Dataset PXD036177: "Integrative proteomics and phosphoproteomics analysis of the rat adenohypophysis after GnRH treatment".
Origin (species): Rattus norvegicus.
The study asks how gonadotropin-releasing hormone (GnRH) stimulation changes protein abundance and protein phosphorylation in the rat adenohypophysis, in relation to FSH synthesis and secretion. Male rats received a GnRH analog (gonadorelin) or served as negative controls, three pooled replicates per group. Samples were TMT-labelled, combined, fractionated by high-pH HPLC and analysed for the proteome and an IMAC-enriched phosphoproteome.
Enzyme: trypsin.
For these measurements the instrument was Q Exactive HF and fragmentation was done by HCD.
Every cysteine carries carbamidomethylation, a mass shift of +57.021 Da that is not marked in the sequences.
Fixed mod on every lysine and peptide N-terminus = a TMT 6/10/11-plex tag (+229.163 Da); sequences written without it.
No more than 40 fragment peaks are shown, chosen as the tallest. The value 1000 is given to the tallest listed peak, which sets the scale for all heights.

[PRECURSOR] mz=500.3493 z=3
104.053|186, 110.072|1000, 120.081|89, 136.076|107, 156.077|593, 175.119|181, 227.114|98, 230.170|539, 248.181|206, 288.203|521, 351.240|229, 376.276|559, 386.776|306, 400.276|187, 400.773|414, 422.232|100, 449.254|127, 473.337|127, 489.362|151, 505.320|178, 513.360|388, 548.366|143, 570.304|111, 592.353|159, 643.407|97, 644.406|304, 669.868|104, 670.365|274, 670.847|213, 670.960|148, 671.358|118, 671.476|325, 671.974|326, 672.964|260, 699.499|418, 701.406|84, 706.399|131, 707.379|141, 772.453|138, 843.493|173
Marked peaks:
376.276	y1+
489.362	y2+
699.499	y4+
351.240	b2++
400.773	b3++
230.170	whole tag
Proposed sequence: NKVPIIK
Estimated confidence: 95%
Chemical formula: C62[13C]12H130N13[15N]3O15 | Calculated mass: 1498.0215 Da | Precursor mass error: +3.0 ppm | Matched intensity: 23% | Bond coverage: 4 of 6